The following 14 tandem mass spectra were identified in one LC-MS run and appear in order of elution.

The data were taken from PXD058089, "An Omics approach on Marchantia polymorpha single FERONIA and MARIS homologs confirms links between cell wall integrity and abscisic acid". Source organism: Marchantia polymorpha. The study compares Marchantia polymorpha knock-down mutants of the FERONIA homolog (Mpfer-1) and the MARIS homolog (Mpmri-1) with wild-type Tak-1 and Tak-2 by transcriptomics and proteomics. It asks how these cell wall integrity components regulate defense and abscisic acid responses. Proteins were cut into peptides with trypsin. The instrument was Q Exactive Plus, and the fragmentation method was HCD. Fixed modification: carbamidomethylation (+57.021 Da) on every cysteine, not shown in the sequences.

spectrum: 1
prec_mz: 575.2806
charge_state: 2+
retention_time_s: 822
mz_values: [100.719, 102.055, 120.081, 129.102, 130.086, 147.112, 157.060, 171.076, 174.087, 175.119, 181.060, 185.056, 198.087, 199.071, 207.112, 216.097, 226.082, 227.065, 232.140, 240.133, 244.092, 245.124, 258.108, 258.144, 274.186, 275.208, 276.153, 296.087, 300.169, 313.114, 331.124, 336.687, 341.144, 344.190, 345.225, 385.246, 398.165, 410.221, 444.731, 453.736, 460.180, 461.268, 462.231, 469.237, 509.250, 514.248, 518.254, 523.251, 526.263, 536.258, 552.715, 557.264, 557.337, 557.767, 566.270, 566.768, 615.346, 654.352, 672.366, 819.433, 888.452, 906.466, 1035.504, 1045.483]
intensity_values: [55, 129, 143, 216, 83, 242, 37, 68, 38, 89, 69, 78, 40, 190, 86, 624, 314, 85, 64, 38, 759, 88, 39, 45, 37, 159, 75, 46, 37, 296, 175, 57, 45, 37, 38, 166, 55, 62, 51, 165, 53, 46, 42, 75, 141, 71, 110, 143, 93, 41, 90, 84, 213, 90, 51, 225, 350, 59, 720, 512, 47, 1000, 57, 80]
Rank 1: NESFGPGGEKK (0.99)
Elemental formula: C49H76N14O18
Peak identities: immonium E (102.055) | immonium F (120.081) | y1-H2O (129.102) | y1-NH3 (130.086) | y1 (147.112) | a2 (216.097) | b2-H2O (226.082) | b2-NH3 (227.065) | int EK-H2O (240.133) | b2 (244.092) | int EK (258.144) | y2 (275.208) | b3-H2O (313.114) | b3 (331.124) | y7²⁺ (336.687) | int PGGE (341.144) | y8²⁺ (410.221) | y9-H2O²⁺ (444.731) | y9²⁺ (453.736) | b4-H2O (460.180) | y4 (461.268) | int PGGEK (469.237) | y10-H2O²⁺ (509.250) | y10²⁺ (518.254) | p-H2O²⁺ (566.270) | p-NH3²⁺ (566.768) | y6 (615.346) | y7-H2O (654.352) | y7 (672.366) | y8 (819.433) | y9-H2O (888.452) | y9 (906.466) | y10 (1035.504)

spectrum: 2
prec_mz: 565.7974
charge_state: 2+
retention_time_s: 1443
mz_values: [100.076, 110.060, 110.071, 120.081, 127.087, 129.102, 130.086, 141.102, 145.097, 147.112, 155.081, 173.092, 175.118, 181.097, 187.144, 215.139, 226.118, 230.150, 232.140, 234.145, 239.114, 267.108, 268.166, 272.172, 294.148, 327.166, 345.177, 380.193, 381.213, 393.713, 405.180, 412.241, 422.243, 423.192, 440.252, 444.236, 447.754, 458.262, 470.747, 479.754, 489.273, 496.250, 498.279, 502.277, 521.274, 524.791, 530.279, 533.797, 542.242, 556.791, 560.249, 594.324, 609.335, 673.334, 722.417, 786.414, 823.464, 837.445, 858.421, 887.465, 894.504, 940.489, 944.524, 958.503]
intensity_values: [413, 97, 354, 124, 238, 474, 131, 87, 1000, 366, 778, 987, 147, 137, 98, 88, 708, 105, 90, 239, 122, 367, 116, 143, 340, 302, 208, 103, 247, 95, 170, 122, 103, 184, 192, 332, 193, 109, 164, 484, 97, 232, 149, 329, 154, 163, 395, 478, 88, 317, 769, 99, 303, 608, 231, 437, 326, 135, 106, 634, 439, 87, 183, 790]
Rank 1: ATATLLHEM[Oxidation]K (0.99)
Elemental formula: C48H83N13O16S | Species: Marchantia polymorpha
Peak identities: immonium H (110.071) | y1-H2O (129.102) | y1-NH3 (130.086) | a2 (145.097) | y1 (147.112) | b2-H2O (155.081) | b2 (173.092) | int TL-CO (187.144) | int TL (215.139) | b3-H2O (226.118) | y2-CH4SO (230.150) | int HE-CO (239.114) | int HE (267.108) | y2 (294.148) | b4-H2O (327.166) | b4 (345.177) | int LHE (380.193) | y6²⁺ (393.713) | y3-H2O (405.180) | y3 (423.192) | b5-H2O (440.252) | y7²⁺ (444.236) | y8-CH4SO²⁺ (447.754) | b5 (458.262) | y8-H2O²⁺ (470.747) | y8²⁺ (479.754) | y4-CH4SO (496.250) | y9-CH4SO²⁺ (498.279) | y9-H2O²⁺ (521.274) | y9²⁺ (530.279) | p-CH4SO²⁺ (533.797) | y4-H2O (542.242) | p-H2O²⁺ (556.791) | y4 (560.249) | y5-CH4SO (609.335) | y5 (673.334) | y6-CH4SO (722.417) | y6 (786.414) | y7-CH4SO (823.464) | b8 (837.445) | y7 (887.465) | y8-CH4SO (894.504) | y8-H2O (940.489) | y8 (958.503)

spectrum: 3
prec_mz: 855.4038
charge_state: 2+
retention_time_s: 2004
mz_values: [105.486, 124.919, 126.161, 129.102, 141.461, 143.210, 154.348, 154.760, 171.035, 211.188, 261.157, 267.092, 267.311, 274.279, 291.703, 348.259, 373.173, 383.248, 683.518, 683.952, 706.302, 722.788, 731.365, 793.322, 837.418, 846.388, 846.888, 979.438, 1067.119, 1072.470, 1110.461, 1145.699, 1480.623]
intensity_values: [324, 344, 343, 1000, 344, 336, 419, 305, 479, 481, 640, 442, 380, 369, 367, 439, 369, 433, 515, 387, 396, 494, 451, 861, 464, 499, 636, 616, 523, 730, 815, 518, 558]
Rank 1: KTGAEIMSVSNSDENK (0.90)
Elemental formula: C68H116N20O29S | Species: Marchantia polymorpha
Peak identities: y1-H2O (129.102) | y2 (261.157) | y3-NH3 (373.173) | y6 (706.302) | b7 (731.365) | y7 (793.322) | p-H2O²⁺ (846.388) | p-NH3²⁺ (846.888) | y9 (979.438) | y10 (1110.461)

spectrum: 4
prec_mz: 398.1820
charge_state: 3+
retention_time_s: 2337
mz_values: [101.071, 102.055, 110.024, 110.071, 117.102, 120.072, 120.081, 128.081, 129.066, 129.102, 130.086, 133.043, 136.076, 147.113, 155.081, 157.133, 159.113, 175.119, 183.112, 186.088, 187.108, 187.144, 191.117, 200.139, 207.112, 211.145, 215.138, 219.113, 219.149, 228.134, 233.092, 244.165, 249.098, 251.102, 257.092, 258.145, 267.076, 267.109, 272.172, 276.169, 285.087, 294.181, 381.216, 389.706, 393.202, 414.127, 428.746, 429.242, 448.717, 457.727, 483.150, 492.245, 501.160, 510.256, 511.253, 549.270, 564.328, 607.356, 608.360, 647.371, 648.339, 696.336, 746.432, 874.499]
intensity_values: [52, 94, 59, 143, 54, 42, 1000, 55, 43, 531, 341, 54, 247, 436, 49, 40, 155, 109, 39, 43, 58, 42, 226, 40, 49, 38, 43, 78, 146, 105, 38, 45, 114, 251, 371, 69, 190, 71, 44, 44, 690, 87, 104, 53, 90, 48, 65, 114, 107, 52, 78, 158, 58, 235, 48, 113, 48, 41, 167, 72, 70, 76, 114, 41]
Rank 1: DYEHVCIEK (0.99)
Elemental formula: C51H77N13O18S
Peak identities: immonium E (102.055) | immonium H (110.071) | y1-H2O (129.102) | y1-NH3 (130.086) | immonium C(cam) (133.043) | immonium Y (136.076) | y1 (147.113) | a2 (251.102) | y2-H2O (258.145) | y6²⁺ (393.202) | y7-H2O²⁺ (448.717) | y7²⁺ (457.727) | y4 (549.270) | y5 (648.339)

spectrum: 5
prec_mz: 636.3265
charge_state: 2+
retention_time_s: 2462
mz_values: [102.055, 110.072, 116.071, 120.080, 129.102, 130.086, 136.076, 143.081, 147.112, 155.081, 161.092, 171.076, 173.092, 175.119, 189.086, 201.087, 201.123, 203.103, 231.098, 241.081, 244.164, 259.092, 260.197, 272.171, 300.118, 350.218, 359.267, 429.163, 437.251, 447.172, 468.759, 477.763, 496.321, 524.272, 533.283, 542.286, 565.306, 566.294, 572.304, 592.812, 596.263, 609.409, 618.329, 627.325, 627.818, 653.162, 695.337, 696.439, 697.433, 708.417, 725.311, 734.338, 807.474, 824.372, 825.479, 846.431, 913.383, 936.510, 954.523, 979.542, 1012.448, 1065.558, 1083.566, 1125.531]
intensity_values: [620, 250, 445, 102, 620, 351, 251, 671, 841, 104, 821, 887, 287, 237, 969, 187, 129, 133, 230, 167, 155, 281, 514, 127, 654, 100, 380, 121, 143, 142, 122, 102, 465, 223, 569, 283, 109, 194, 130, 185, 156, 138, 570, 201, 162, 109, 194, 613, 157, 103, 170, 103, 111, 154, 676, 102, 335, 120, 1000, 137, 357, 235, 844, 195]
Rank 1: STEEESLHVLK (0.99)
Elemental formula: C54H90N14O21 | Species: Marchantia polymorpha
Peak identities: immonium E (102.055) | immonium H (110.072) | y1-H2O (129.102) | y1-NH3 (130.086) | y1 (147.112) | a2 (161.092) | b2-H2O (171.076) | b2 (189.086) | int SL (201.123) | int TE-CO (203.103) | int TE (231.098) | int EE-H2O (241.081) | int EE (259.092) | y2 (260.197) | b3-H2O (300.118) | int LHV (350.218) | y3 (359.267) | b4-H2O (429.163) | int SLHV (437.251) | b4 (447.172) | y8-H2O²⁺ (468.759) | y8²⁺ (477.763) | y4 (496.321) | y9-H2O²⁺ (533.283) | y9²⁺ (542.286) | y10²⁺ (592.812) | y5 (609.409) | p-H2O²⁺ (627.325) | p-NH3²⁺ (627.818) | y6 (696.439) | y7-H2O (807.474) | y7 (825.479) | b8 (913.383) | y8-H2O (936.510) | y8 (954.523) | b9 (1012.448) | y9-H2O (1065.558) | y9 (1083.566) | b10 (1125.531)

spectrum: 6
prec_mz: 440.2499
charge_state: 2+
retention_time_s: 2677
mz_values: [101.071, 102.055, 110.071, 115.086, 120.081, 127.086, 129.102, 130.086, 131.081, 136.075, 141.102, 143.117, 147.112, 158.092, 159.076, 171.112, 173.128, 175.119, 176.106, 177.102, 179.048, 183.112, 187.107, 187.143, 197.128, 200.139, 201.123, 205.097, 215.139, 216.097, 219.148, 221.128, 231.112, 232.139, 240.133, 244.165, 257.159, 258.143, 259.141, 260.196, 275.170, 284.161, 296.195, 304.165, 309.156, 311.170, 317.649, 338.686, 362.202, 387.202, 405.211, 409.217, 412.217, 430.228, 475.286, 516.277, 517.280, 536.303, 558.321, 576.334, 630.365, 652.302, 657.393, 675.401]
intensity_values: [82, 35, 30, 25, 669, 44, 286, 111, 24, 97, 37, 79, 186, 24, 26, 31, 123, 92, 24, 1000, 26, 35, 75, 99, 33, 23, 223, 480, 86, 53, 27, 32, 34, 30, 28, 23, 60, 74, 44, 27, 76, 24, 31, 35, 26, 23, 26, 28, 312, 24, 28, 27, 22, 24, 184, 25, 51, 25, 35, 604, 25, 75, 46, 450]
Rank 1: GFVTLSQK (0.99)
Elemental formula: C40H66N10O12 | Species: Marchantia polymorpha
Peak identities: immonium Q (101.071) | immonium F (120.081) | y1-H2O (129.102) | y1-NH3 (130.086) | y1 (147.112) | int VT-CO (173.128) | a2 (177.102) | int VT-H2O (183.112) | int TL-CO (187.143) | int TL-H2O (197.128) | int VT (201.123) | b2 (205.097) | int TL (215.139) | int SQ (216.097) | y2-H2O (257.159) | y2-NH3 (258.143) | y2 (275.170) | b3 (304.165) | y3 (362.202) | b4-H2O (387.202) | b4 (405.211) | int TLSQ (430.228) | y4 (475.286) | y5-H2O (558.321) | y5 (576.334) | y6-H2O (657.393) | y6 (675.401)

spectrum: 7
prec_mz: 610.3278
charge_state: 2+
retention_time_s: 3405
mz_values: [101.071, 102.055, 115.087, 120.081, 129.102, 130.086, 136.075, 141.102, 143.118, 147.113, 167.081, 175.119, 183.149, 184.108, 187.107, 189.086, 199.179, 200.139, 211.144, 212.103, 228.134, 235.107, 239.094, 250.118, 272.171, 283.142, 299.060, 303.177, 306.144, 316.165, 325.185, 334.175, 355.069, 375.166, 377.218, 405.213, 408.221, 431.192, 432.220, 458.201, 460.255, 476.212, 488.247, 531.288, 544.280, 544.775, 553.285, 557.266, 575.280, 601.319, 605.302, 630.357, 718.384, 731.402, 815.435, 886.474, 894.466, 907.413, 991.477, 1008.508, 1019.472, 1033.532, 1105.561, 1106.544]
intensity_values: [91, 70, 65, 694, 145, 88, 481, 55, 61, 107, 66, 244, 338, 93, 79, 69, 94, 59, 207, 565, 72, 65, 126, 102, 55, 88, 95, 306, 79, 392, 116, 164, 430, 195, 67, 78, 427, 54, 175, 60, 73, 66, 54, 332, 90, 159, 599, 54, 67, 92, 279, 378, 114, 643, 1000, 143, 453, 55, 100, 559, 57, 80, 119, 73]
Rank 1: VSFAPIGTSNAR (0.90)
Elemental formula: C53H86N16O17 | Species: Marchantia polymorpha
Peak identities: immonium F (120.081) | y1 (175.119) | b2 (187.107) | int SFA (306.144) | b3-H2O (316.165) | b3 (334.175) | a4 (377.218) | b4 (405.213) | y8²⁺ (408.221) | p-H2O²⁺ (601.319) | y6 (605.302) | y7 (718.384) | y8 (815.435) | y9 (886.474) | y10 (1033.532)
Looks chimeric with: LPNYTVVEQR (2+), giving b2 (211.144) | y2 (303.177) | b3 (325.185) | y3 (432.220) | b4 (488.247) | y4 (531.288) | y5 (630.357) | y6 (731.402) | y7 (894.466) | y8 (1008.508) | y9 (1105.561)

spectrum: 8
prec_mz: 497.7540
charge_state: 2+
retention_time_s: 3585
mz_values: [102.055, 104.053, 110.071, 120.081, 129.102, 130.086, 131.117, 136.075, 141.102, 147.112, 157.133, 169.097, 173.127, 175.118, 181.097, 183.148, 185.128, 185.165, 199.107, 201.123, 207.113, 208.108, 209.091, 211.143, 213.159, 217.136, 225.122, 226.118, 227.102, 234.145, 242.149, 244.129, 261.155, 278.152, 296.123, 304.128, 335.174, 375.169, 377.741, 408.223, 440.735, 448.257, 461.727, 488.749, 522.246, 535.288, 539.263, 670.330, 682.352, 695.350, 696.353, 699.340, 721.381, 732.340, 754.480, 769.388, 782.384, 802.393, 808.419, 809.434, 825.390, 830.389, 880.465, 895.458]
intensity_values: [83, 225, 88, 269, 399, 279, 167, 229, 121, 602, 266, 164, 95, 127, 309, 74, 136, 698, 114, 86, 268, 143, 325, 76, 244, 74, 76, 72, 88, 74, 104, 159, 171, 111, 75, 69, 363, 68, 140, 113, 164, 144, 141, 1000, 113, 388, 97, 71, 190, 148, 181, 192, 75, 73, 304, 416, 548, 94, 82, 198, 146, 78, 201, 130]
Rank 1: QPSFSIGMK (0.99)
Elemental formula: C44H71N11O13S
Peak identities: immonium M (104.053) | immonium F (120.081) | y1-H2O (129.102) | y1-NH3 (130.086) | y1 (147.112) | b2-H2O (208.108) | b2-NH3 (209.091) | b2 (226.118) | y2 (278.152) | b3-NH3 (296.123) | y3 (335.174) | y4 (448.257) | p-H2O²⁺ (488.749) | y5 (535.288) | y6 (682.352) | b7-H2O (699.340) | y7 (769.388) | b8-H2O (830.389)

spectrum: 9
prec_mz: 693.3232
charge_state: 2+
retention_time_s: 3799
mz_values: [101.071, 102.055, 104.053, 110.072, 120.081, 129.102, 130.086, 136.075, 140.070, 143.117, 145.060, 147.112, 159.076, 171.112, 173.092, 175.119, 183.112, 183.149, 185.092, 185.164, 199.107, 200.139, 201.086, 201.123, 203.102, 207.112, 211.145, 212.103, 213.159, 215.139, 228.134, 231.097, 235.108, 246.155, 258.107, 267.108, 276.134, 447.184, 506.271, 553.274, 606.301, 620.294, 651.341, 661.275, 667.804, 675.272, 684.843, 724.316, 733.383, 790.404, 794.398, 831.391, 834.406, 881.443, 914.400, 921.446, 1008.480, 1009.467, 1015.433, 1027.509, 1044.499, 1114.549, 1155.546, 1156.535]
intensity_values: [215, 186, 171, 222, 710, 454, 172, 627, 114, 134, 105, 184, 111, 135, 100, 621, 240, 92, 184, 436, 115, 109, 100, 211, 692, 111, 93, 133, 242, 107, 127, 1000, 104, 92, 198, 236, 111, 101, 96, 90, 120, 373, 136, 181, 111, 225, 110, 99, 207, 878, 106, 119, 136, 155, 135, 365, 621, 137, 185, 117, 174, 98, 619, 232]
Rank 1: TEFSMGLTNTER (0.99)
Elemental formula: C57H92N16O22S | Species: Marchantia polymorpha
Peak identities: immonium E (102.055) | immonium M (104.053) | immonium F (120.081) | int GL-CO (143.117) | int GL (171.112) | y1 (175.119) | a2 (203.102) | int FS-CO (207.112) | int LT (215.139) | b2 (231.097) | int FS (235.108) | b4-H2O (447.184) | y5 (620.294) | y6 (733.383) | y7 (790.404) | y8 (921.446) | y9 (1008.480) | y10 (1155.546)

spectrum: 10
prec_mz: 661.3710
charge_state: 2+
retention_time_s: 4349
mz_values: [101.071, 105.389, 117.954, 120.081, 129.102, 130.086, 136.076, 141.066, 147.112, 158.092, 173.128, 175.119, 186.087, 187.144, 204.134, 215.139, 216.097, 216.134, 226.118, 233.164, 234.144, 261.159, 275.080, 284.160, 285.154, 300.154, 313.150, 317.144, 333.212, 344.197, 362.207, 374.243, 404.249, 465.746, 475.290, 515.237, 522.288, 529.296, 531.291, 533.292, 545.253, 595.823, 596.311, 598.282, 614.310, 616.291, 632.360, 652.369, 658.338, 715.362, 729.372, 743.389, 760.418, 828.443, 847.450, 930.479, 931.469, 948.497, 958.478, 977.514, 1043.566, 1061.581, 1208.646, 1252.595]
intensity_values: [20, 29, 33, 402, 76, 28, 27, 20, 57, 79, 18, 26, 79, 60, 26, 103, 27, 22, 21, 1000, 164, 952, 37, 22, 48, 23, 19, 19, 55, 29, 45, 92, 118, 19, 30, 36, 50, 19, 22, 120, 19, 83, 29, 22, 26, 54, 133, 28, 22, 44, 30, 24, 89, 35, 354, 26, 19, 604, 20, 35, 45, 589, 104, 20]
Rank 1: IFLTSQVEAVSK (0.99)
Elemental formula: C60H100N14O19
Peak identities: immonium Q (101.071) | immonium F (120.081) | y1-H2O (129.102) | y1-NH3 (130.086) | y1 (147.112) | int LT-CO (187.144) | int LT (215.139) | int SQ (216.097) | y2-H2O (216.134) | a2 (233.164) | y2 (234.144) | b2 (261.159) | int VEA (300.154) | int TSQ (317.144) | y3 (333.212) | int FLT-H2O (344.197) | int FLT (362.207) | b3 (374.243) | y4 (404.249) | y9-H2O²⁺ (465.746) | b4 (475.290) | y10-H2O²⁺ (522.288) | y10²⁺ (531.291) | y5 (533.292) | y11-H2O²⁺ (595.823) | y11-NH3²⁺ (596.311) | y6 (632.360) | p-H2O²⁺ (652.369) | y7-NH3 (743.389) | y7 (760.418) | y8 (847.450) | y9-H2O (930.479) | y9-NH3 (931.469) | y9 (948.497) | y10-H2O (1043.566) | y10 (1061.581) | y11 (1208.646)

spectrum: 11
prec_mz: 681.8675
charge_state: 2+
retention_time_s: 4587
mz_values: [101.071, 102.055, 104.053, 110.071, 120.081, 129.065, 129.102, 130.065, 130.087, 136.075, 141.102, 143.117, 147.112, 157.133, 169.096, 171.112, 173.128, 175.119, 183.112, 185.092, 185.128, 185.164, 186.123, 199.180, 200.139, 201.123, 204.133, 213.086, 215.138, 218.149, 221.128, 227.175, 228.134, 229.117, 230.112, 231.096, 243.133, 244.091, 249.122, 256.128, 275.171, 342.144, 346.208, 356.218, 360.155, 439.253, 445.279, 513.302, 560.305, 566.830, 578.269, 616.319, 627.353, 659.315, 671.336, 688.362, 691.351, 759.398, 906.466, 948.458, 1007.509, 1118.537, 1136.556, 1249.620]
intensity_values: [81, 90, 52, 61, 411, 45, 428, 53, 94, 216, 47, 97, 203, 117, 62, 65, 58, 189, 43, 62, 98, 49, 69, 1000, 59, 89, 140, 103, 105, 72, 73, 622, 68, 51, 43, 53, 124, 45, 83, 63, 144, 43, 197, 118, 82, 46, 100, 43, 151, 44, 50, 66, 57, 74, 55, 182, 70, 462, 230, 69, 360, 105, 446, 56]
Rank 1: LLETFAQDVAAGK (0.99)
Elemental formula: C61H99N15O20
Peak identities: immonium Q (101.071) | immonium E (102.055) | immonium F (120.081) | int AG (129.065) | y1-H2O (129.102) | y1-NH3 (130.087) | int VA-CO (143.117) | y1 (147.112) | int VA (171.112) | y2-H2O (186.123) | a2 (199.180) | y2 (204.133) | int ET-H2O (213.086) | int LE-CO (215.138) | int TF-CO (221.128) | b2 (227.175) | int ET (231.096) | int LE (243.133) | int QD (244.091) | int TF (249.122) | y3 (275.171) | y4 (346.208) | b3 (356.218) | b4-H2O (439.253) | y5 (445.279) | y6 (560.305) | y12-H2O²⁺ (616.319) | y7-NH3 (671.336) | y7 (688.362) | y8 (759.398) | y9 (906.466) | y10 (1007.509) | y11-H2O (1118.537) | y11 (1136.556)

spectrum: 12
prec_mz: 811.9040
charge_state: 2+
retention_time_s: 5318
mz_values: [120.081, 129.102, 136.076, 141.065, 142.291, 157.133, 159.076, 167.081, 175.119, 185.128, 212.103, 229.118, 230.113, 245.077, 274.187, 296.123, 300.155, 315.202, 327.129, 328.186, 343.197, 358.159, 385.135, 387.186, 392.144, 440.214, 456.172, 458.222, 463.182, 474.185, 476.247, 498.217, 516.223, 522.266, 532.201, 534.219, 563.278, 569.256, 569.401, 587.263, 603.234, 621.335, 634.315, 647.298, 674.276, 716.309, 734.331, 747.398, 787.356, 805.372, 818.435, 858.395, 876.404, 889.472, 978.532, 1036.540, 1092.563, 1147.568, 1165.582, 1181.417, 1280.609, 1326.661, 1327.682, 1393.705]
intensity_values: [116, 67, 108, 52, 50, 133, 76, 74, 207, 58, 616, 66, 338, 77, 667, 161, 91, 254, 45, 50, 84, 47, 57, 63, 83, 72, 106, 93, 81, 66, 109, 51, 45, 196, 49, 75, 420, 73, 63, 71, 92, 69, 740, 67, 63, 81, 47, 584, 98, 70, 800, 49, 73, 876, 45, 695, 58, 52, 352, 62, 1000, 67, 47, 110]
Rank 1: ASAIDEFAALASSDVR (0.99)
Elemental formula: C69H111N19O26 | Species: Marchantia polymorpha
Peak identities: immonium F (120.081) | b2-H2O (141.065) | int AI-CO (157.133) | b2 (159.076) | y1 (175.119) | int AI (185.128) | b3-H2O (212.103) | int ID (229.118) | b3 (230.113) | int DE (245.077) | y2 (274.187) | int AID (300.155) | a4 (315.202) | b4 (343.197) | int IDE (358.159) | int SAID (387.186) | int DEF (392.144) | b5-H2O (440.214) | b5 (458.222) | int DEFA (463.182) | y4 (476.247) | y5 (563.278) | b6-H2O (569.256) | b6 (587.263) | y6 (634.315) | b7 (734.331) | y7 (747.398) | b8-H2O (787.356) | b8 (805.372) | y8 (818.435) | b9-H2O (858.395) | b9 (876.404) | y9 (889.472) | y10 (1036.540) | b12 (1147.568) | y11 (1165.582) | y12 (1280.609) | y13 (1393.705)

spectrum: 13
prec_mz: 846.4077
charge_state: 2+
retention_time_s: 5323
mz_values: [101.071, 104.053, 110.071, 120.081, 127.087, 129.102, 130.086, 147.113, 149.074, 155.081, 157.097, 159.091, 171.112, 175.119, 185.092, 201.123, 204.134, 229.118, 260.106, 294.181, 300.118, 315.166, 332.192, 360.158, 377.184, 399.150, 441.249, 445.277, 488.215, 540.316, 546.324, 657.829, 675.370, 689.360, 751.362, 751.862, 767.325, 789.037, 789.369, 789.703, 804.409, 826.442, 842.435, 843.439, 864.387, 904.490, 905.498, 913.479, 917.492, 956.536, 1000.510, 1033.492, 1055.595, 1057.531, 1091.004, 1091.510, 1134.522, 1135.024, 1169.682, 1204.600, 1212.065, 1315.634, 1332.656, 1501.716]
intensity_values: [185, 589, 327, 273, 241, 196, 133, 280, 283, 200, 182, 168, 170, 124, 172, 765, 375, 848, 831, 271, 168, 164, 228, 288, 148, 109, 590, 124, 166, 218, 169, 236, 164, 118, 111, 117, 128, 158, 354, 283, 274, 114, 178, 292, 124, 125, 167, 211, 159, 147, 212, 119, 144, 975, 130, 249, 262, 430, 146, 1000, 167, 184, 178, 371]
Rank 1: DIMQFGSSNTAVFFK (0.99)
Elemental formula: C77H114N18O23S | Species: Marchantia polymorpha
Peak identities: immonium Q (101.071) | immonium M (104.053) | immonium F (120.081) | y1-H2O (129.102) | y1-NH3 (130.086) | y1 (147.113) | int AV (171.112) | a2 (201.123) | b2 (229.118) | int MQ (260.106) | y2 (294.181) | b3 (360.158) | y3 (441.249) | b4 (488.215) | y4 (540.316) | y12-H2O²⁺ (657.829) | y7 (826.442) | y8 (913.479) | y9 (1000.510) | y10 (1057.531) | y11 (1204.600) | y12-NH3 (1315.634) | y12 (1332.656)

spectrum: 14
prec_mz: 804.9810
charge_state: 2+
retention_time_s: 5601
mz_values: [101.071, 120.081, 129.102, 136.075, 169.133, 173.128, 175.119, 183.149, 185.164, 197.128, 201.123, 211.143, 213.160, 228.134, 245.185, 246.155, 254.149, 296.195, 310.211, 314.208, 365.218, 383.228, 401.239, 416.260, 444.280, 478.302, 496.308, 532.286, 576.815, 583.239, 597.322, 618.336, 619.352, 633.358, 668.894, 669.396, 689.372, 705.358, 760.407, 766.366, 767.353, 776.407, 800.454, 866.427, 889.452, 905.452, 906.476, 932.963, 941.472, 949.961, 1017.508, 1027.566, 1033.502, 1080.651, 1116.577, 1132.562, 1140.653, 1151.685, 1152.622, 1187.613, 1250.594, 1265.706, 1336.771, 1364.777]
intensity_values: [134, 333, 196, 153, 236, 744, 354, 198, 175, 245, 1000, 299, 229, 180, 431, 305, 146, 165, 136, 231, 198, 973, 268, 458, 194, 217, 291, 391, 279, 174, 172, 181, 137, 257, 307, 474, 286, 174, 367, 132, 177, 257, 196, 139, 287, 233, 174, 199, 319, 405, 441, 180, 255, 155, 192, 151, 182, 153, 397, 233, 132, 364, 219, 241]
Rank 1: LKGQLEPSELGLVLL (0.90)
Elemental formula: C74H129N17O22 | Species: Marchantia polymorpha
Peak identities: immonium Q (101.071) | y2 (245.185) | b11²⁺ (576.815) | b12²⁺ (633.358) | b6 (669.396) | b11 (1152.622) | b12 (1265.706) | b13 (1364.777)